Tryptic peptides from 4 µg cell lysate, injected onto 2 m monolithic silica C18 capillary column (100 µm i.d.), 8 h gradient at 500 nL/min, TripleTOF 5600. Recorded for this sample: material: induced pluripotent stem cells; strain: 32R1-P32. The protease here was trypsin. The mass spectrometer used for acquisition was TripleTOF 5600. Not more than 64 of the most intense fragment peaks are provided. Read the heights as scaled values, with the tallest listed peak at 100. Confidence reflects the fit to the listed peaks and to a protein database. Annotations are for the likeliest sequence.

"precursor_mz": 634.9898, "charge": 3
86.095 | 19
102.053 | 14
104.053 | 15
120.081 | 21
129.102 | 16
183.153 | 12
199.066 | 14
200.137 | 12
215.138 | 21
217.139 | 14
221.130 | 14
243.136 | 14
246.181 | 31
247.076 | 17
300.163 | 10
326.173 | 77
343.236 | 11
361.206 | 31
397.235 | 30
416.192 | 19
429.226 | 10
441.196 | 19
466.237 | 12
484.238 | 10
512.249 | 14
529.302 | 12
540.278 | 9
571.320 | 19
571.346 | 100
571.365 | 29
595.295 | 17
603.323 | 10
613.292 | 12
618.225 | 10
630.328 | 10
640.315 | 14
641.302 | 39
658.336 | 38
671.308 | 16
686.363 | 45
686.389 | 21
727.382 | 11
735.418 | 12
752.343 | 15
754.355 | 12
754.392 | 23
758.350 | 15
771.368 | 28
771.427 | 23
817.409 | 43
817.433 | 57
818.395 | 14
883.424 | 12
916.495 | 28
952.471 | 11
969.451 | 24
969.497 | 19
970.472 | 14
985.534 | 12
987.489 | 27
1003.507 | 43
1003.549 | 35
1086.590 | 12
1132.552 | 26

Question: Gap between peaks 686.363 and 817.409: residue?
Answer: Measured gap 131.046 versus residue mass 131.040: a match to methionine (M).

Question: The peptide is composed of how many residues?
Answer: It contains 17 residues.

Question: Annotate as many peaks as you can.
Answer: 246.181 y2+ +VK | 361.206 y3+ +D | 571.346 y5+ +PI | 686.363 y6+ +D | 817.409 y7+ +M | 916.495 y8+ +V | 1003.507 y9+ +S | 1132.552 y10+ +E | 243.136 b2+ +LE | 987.489 b9+ | 129.102 y1-H2O+ | 640.315 b6-H2O+ | 641.302 b6-NH3+ | 754.392 b7-NH3+ | 883.424 b8-NH3+ | 969.451 b9-H2O+ | 215.138 a2+ | 247.076 int MD | 326.173 int DPI | 416.192 int GPFN | 441.196 int DPID | 86.095 Imm-L/I | 104.053 Imm-M | 120.081 Imm-F

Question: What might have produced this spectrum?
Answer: LEGPFNIESVMDPIDVK
How sure: 0.99
Next best: -